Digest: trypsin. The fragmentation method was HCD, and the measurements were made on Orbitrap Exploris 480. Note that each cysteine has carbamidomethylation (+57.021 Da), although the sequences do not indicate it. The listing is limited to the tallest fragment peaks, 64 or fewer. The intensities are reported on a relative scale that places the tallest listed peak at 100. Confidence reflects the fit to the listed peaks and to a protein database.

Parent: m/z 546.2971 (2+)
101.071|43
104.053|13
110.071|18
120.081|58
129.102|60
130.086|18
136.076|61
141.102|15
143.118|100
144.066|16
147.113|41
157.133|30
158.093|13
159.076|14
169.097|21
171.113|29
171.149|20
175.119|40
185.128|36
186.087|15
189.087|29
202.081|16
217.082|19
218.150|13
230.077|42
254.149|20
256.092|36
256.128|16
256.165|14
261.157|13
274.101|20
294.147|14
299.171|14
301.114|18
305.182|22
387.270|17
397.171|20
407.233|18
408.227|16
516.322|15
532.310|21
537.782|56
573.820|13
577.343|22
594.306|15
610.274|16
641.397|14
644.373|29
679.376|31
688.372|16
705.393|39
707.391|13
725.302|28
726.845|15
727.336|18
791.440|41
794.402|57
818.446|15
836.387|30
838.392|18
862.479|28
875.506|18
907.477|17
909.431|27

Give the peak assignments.
y1-H2O at 129.102; p-NH3^2+ at 537.782; imm Q at 101.071; y1 at 147.113; y6 at 705.393; b3-H2O at 256.092; a2 at 189.087; y5 at 577.343; b3 at 274.101; b2 at 217.082; y1-NH3 at 130.086; y3 at 407.233; y8 at 875.506; y6-NH3 at 688.372; y6-CH4SO at 641.397; y2 at 294.147; imm M at 104.053

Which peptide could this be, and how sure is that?
1. DTGIQAVLM(ox)K, probability 0.90
Likely co-fragmented peptide: QGIDFNLSAK, 2+, precursor 546.79. Ions: b2 at 186.087; y2 at 218.150; b3 at 299.171; y3 at 305.182; y5 at 532.310; y6 at 679.376; y7 at 794.402